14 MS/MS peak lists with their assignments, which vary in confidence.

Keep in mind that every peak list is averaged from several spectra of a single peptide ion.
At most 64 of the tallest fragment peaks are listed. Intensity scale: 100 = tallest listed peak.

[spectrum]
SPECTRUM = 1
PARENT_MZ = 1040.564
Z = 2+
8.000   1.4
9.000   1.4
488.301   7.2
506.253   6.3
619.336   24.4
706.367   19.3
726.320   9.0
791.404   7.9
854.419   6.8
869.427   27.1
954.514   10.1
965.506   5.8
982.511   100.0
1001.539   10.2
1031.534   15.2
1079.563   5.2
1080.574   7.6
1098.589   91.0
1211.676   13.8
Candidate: KFETLSYLPPLSTDDLLK (very high, 99%)
Labelled peaks:
- 488.301: y4
- 506.253: b4
- 619.336: b5
- 706.367: b6
- 791.404: y7
- 854.419: b15++
- 869.427: b7
- 954.514: a8
- 982.511: b8
- 1001.539: y9
- 1079.563: b9
- 1080.574: y10-H2O
- 1098.589: y10
- 1211.676: y11

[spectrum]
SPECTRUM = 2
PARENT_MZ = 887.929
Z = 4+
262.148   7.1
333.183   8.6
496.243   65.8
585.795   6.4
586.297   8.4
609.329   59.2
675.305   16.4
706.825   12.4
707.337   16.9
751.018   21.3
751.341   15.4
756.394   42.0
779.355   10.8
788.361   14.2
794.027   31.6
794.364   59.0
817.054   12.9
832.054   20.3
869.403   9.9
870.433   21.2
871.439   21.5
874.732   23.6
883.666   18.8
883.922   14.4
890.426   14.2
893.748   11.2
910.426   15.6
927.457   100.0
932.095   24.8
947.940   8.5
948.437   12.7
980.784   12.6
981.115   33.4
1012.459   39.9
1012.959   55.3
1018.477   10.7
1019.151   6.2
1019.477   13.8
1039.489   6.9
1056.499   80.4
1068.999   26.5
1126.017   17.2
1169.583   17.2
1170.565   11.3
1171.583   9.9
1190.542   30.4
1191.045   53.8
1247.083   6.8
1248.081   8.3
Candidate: LFILDHHDHFMPYLDEINELEGNFIYASR (very high, 99%)
Labelled peaks:
- 262.148: y2
- 333.183: y3
- 496.243: y4
- 609.329: y5
- 675.305: b16+++
- 706.825: y12++
- 707.337: y12++ iso1
- 751.018: b18+++
- 751.341: b18+++ iso1
- 756.394: y6
- 794.027: b19+++
- 794.364: b19+++ iso1
- 870.433: y7
- 871.439: y7 iso1
- 874.732: b21+++
- 883.666: precursor-NH3++++
- 883.922: precursor-NH3++++ iso1
- 890.426: b14++
- 893.748: b22+++
- 910.426: y8-NH3
- 927.457: y8
- 947.940: b15++
- 948.437: b15++ iso1
- 980.784: b24+++
- 981.115: b24+++ iso1
- 1012.459: b16++
- 1012.959: b16++ iso1
- 1018.477: b25+++
- 1056.499: y9
- 1068.999: b17++
- 1126.017: b18++
- 1169.583: y10
- 1190.542: b19++
- 1191.045: b19++ iso1
- 1247.083: b20++

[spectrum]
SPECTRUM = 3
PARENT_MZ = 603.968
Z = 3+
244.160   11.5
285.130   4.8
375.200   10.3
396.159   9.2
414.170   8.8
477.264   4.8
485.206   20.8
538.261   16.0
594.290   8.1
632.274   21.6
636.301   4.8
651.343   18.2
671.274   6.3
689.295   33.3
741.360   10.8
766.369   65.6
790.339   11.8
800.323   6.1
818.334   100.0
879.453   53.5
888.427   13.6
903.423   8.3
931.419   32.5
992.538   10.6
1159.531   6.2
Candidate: HFEAFGEILDLYMPK (very high, 99%)
Labelled peaks:
- 244.160: y2
- 285.130: b2
- 375.200: y3
- 396.159: b3-H2O
- 414.170: b3
- 485.206: b4
- 538.261: y4
- 632.274: b5
- 651.343: y5
- 689.295: b6
- 766.369: y6
- 790.339: a7
- 800.323: b7-H2O
- 818.334: b7
- 879.453: y7
- 903.423: a8
- 931.419: b8
- 992.538: y8
- 1159.531: b10

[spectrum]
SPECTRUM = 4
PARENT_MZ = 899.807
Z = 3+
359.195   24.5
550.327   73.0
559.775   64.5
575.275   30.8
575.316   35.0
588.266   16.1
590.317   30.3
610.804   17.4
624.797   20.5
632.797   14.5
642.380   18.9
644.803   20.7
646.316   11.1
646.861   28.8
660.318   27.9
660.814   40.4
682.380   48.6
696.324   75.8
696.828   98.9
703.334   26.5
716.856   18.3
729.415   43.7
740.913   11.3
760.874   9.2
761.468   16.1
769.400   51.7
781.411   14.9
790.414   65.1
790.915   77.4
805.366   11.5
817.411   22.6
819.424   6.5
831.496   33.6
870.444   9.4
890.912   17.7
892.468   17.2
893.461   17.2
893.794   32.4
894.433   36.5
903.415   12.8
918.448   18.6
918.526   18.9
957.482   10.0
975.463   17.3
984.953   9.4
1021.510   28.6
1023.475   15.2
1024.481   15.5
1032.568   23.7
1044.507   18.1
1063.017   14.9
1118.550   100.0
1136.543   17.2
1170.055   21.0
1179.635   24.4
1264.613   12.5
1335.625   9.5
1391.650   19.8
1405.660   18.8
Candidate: HVSLLPIASGGFLADTPGFNQPSLMK (high, 90%)
Labelled peaks:
- 550.327: b5
- 559.775: y10++
- 575.316: y5
- 590.317: b12++
- 646.861: b13++
- 682.380: b14++
- 703.334: y13++
- 781.411: b16-H2O++
- 790.414: b16++
- 790.915: b16++ iso1
- 817.411: y7
- 831.496: b8
- 893.794: precursor-H2O+++
- 918.526: b9
- 1032.568: b11
- 1118.550: y10
- 1179.635: b12
- 1405.660: y13

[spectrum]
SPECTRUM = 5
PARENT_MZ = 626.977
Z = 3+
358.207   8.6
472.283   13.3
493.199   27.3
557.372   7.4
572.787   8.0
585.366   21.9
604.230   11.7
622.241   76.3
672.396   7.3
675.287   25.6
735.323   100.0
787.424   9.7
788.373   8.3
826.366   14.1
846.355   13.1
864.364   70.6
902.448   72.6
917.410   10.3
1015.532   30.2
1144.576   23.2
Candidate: KVPFLSDDLEIEC(cam)EGK (low, 50%) / KVPFISDDLEIEC(cam)EGK (low, 50%)
Labelled peaks (first sequence):
- 358.207: int(PFL)
- 472.283: b4
- 493.199: y4
- 557.372: a5
- 572.787: b10++
- 585.366: b5
- 604.230: y5-H2O
- 622.241: y5
- 672.396: b6
- 675.287: int(PFLSDD)
- 735.323: y6
- 787.424: b7
- 826.366: y14++
- 846.355: y7-H2O
- 864.364: y7
- 902.448: b8
- 1015.532: b9
- 1144.576: b10

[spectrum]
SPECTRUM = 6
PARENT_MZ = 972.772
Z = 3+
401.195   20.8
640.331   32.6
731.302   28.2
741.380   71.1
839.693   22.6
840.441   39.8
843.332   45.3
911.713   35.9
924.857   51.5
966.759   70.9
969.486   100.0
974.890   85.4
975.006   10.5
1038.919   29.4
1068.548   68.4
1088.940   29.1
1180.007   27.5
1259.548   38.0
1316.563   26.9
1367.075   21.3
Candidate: LATDGTGDHHGWYC(cam)NYVEVTTTGPHK (high, 90%)
Labelled peaks:
- 401.195: b4
- 640.331: y6
- 731.302: b8
- 741.380: y7
- 840.441: y8
- 843.332: b15++
- 924.857: b16++
- 966.759: precursor-H2O+++
- 969.486: y9
- 1038.919: b18++
- 1068.548: y10

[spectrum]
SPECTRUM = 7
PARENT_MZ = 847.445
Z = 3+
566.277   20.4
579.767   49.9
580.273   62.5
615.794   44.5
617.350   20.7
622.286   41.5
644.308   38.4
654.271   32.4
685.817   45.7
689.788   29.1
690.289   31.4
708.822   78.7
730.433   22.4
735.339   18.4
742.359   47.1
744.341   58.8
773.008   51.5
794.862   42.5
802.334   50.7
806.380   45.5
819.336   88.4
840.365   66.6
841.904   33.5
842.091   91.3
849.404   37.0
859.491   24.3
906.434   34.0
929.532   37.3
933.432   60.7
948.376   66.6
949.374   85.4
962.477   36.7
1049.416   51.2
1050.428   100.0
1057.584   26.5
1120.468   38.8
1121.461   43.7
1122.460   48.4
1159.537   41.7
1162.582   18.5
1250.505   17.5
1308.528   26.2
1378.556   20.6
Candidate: KFNDLSTNHNAQLQAQISALQAK (high, 90%)
Labelled peaks:
- 617.350: y6
- 685.817: b12++
- 730.433: y7
- 742.359: b13++
- 806.380: b7
- 841.904: b15++
- 929.532: y9
- 962.477: b17++
- 1057.584: y10

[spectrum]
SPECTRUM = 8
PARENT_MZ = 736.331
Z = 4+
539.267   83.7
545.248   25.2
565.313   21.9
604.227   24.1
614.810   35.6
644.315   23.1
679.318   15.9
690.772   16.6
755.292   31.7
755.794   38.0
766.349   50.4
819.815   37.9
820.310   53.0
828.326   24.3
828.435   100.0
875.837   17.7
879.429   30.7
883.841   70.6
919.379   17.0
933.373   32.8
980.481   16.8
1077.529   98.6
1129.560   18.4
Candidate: HDSTYSESKEDTEEQVPTISTNTESK (high, 90%)
Labelled peaks:
- 539.267: y10++
- 604.227: b5
- 644.315: y12-NH3++
- 679.318: y6
- 690.772: b12++
- 755.292: b13++
- 755.794: b13++ iso1
- 766.349: y7
- 819.815: b14++
- 820.310: b14++ iso1
- 879.429: y8
- 883.841: b15++
- 933.373: b16++
- 980.481: y9
- 1077.529: y10

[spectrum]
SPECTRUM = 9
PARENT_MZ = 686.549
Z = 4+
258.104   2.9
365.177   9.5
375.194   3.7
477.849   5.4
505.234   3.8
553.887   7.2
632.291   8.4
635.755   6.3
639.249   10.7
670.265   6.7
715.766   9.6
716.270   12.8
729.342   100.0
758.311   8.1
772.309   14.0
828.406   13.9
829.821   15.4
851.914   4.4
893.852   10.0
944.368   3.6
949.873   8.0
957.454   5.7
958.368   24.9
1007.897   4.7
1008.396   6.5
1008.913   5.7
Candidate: HHVETDHGQDNC(cam)LDQEVPQEAER (high, 90%)
Labelled peaks:
- 258.104: int(QE)
- 365.177: y6++
- 375.194: y3
- 632.291: y5
- 635.755: b11++
- 639.249: b16+++
- 715.766: b12++
- 716.270: b12++ iso1
- 729.342: y6
- 772.309: b13++
- 828.406: y7
- 829.821: b14++
- 893.852: b15++
- 957.454: y8
- 958.368: b16++
- 1007.897: b17++
- 1008.396: b17++ iso1
- 1008.913: b17++ iso2

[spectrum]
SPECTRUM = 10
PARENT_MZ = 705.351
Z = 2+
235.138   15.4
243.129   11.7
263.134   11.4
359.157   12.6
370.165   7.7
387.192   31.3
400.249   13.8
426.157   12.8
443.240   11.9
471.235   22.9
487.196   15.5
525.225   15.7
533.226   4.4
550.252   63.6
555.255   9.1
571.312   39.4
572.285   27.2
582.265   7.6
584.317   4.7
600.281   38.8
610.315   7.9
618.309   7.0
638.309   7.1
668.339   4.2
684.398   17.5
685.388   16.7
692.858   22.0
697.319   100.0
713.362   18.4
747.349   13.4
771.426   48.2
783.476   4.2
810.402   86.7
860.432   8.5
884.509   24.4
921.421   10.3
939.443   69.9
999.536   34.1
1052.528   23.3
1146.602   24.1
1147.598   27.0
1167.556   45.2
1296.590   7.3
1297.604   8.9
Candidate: LEDLELFYPDR (very high, 99%)
Labelled peaks:
- 243.129: b2
- 370.165: y3-NH3
- 387.192: y3
- 443.240: a4
- 471.235: b4
- 487.196: int(EDLE)
- 533.226: y4-NH3
- 550.252: y4
- 572.285: a5
- 582.265: b5-H2O
- 600.281: b5
- 697.319: y5
- 713.362: b6
- 810.402: y6
- 860.432: b7
- 921.421: y7-H2O
- 939.443: y7
- 1052.528: y8
- 1167.556: y9
- 1296.590: y10
- 1297.604: y10 iso1

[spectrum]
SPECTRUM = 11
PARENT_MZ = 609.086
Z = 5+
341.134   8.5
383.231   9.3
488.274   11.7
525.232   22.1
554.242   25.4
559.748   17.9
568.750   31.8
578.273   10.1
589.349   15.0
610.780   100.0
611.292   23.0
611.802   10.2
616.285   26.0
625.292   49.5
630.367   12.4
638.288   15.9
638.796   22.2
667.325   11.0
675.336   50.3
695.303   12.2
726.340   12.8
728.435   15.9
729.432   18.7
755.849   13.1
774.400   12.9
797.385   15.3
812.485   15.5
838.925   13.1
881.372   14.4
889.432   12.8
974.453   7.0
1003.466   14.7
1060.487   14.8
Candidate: HNIDFVAHDSLPYADASGAGNDVYEHVK (high, 90%)
Labelled peaks:
- 383.231: y3
- 525.232: b9++
- 559.748: b10-H2O++
- 568.750: b10++
- 616.285: b11-H2O++
- 625.292: b11++
- 638.288: y12++
- 638.796: y12++ iso1
- 675.336: y5
- 726.340: b6
- 774.400: y6
- 797.385: b7
- 889.432: y7
- 1003.466: y8
- 1060.487: y9

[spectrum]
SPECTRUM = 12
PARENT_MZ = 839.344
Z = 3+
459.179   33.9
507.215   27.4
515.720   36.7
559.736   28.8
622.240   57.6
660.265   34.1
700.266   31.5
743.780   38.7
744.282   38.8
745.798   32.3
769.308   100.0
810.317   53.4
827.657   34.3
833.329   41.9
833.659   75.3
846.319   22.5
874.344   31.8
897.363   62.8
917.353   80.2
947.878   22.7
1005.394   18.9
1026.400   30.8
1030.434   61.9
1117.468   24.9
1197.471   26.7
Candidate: KPSEDC(cam)EALSSDGNEQFDDMNK (high, 90%)
Labelled peaks:
- 459.179: b8++
- 507.215: y4
- 515.720: b9++
- 622.240: y5
- 660.265: b12++
- 700.266: y12++
- 743.780: y13++
- 744.282: y13++ iso1
- 745.798: b14++
- 769.308: y6
- 810.317: b15++
- 833.329: precursor-H2O+++
- 833.659: precursor-NH3+++
- 846.319: b7
- 874.344: b16++
- 897.363: y7
- 917.353: b8
- 947.878: b17++
- 1005.394: b18++
- 1026.400: y8
- 1030.434: b9
- 1117.468: b10
- 1197.471: y10

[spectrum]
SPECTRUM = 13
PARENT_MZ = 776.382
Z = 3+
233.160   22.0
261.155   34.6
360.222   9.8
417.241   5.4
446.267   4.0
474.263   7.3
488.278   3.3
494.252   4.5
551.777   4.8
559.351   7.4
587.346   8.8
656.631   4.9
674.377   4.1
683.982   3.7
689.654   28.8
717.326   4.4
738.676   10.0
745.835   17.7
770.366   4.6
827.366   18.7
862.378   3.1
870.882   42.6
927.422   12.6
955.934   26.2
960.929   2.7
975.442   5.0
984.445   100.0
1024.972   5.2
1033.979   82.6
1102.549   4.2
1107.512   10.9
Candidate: LFVGGLSYGTDDHSLRDEFAK (very high, 99%)
Labelled peaks:
- 233.160: a2
- 261.155: b2
- 360.222: b3
- 417.241: b4
- 446.267: a5
- 474.263: b5
- 494.252: y4
- 551.777: y9++
- 559.351: a6
- 587.346: b6
- 656.631: y18+++
- 674.377: b7
- 689.654: y19+++
- 717.326: y12++
- 738.676: y20+++
- 745.835: y13++
- 770.366: precursor-H2O+++
- 827.366: y14++
- 870.882: y15++
- 927.422: y16++
- 955.934: y17++
- 975.442: y18-H2O++
- 984.445: y18++
- 1024.972: y19-H2O++
- 1033.979: y19++
- 1102.549: y9
- 1107.512: y20++

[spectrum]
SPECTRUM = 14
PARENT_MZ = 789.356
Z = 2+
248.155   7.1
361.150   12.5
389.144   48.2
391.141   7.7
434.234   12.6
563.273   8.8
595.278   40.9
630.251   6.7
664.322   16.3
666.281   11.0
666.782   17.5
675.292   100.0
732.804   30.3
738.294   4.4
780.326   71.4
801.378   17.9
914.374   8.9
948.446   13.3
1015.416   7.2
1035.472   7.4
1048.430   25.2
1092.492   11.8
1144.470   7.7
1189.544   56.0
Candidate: IDC(cam)PGSFHTEWTK (very high, 99%)
Labelled peaks:
- 248.155: y2
- 361.150: a3
- 389.144: b3
- 434.234: y3
- 563.273: y4
- 595.278: y10++
- 630.251: b6
- 664.322: y5
- 666.281: y11-H2O++
- 666.782: y11-NH3++
- 675.292: y11++
- 732.804: y12++
- 801.378: y6
- 914.374: b8
- 948.446: y7
- 1015.416: b9
- 1035.472: y8
- 1092.492: y9
- 1189.544: y10

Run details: The biological material was derived from Zea mays. The peptide ions were fragmented by CID.